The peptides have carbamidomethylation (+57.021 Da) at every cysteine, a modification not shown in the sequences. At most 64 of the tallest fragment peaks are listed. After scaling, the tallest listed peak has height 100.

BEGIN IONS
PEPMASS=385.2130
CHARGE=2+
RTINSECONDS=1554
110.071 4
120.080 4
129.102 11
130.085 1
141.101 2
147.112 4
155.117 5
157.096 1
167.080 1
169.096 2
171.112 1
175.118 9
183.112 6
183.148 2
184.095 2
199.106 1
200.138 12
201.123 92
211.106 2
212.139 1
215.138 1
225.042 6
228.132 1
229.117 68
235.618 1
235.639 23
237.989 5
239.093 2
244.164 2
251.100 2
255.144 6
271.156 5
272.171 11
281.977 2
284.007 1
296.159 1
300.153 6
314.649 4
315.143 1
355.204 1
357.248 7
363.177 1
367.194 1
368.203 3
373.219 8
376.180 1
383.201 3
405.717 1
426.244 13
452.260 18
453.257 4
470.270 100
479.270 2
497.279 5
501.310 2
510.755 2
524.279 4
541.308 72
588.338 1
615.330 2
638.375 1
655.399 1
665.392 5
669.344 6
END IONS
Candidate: N(deam)LAPTPR (99%)
Modifications: deamidation on N1
Molecular formula: C33H56N10O11
Precursor error: -2.0 ppm
Explained intensity: 75%
Backbone bonds with an ion: 5 of 6
Observed mass: 768.411 Da
Peaks accounted for:
m/z 175.118: y1
m/z 272.171: y2
m/z 373.219: y3
m/z 470.270: y4
m/z 235.639: y4(2+)
m/z 541.308: y5
m/z 271.156: y5(2+)
m/z 229.117: b2
m/z 300.153: b3
m/z 255.144: y2-NH3
m/z 355.204: y3-H2O
m/z 452.260: y4-H2O
m/z 524.279: y5-NH3
m/z 211.106: b2-H2O
m/z 201.123: a2
m/z 141.101: AP-CO internal
m/z 169.096: AP internal
m/z 171.112: PT-CO internal
m/z 199.106: PT internal
m/z 296.159: PTP internal
m/z 367.194: APTP internal

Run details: Sample species: Homo sapiens. Protease for the digest: trypsin. Precursors were fragmented using HCD.